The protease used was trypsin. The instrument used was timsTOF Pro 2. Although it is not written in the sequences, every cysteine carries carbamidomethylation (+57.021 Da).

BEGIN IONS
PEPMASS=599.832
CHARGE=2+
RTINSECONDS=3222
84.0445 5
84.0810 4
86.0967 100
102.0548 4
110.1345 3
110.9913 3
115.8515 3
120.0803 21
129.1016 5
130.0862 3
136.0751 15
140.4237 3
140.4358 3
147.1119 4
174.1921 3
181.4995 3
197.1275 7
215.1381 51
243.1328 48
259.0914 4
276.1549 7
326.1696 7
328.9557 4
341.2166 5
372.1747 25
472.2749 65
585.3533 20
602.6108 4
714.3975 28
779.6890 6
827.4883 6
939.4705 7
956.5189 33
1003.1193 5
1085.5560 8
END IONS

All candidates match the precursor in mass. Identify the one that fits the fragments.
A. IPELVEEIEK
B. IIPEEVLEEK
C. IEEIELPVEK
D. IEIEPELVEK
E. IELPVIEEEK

Pick C, IEEIELPVEK. Looking at matched b and y ions, we get 3 for A, 3 for B, 10 for C, 6 for D and 5 for E.

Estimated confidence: 99%
Annotated peaks: 84.0445 imm(E-H2O), 84.0810 imm(K-NH3), 86.0967 imm(L/I), 102.0548 imm(E), 129.1016 y1-H2O, 130.0862 y1-NH3, 147.1119 y1, 197.1275 PV internal, 215.1381 a2, 243.1328 b2, 259.0914 EE internal, 276.1549 y2, 326.1696 PVE internal, 372.1747 b3, 472.2749 y4, 585.3533 y5, 714.3975 y6, 827.4883 y7, 956.5189 y8, 1085.5560 y9